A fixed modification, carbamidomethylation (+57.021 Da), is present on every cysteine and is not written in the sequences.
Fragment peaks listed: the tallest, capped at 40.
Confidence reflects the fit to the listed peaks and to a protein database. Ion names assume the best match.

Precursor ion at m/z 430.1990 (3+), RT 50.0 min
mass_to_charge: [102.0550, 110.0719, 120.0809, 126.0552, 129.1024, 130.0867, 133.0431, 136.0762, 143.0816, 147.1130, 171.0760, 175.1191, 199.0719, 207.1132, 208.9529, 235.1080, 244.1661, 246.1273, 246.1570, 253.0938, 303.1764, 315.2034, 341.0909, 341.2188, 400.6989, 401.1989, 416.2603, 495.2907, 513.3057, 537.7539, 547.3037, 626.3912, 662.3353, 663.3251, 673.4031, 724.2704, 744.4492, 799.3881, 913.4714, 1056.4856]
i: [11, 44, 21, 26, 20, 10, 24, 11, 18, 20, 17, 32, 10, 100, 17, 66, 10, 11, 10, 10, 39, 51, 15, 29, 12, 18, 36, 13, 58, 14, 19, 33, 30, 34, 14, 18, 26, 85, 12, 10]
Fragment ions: 175.1191 y1 +R, 303.1764 y2 +Q, 416.2603 y3 +L, 547.3037 y4 +M, 662.3353 y5 +D, 799.3881 y6 +H, 199.0719 b2-H2O, 724.2704 b6-H2O, 102.0550 a1, 110.0719 H immonium, 133.0431 C(cam) immonium
Sequence: ESCLHDMLQR
Estimated confidence: 99%
Also possible: n/a
Modifications: only the fixed ones; Molecular formula: C51H85N17O18S2; Matched intensity: 33%

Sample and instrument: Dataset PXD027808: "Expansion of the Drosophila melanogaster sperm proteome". The analysed material came from Drosophila melanogaster. Sample conditions: strain: w1118; material: sperm from seminal vesicles; time: 7 days old; medium: cornmeal medium. Enzymatic digestion was performed using trypsin. The measurements were made on Q Exactive.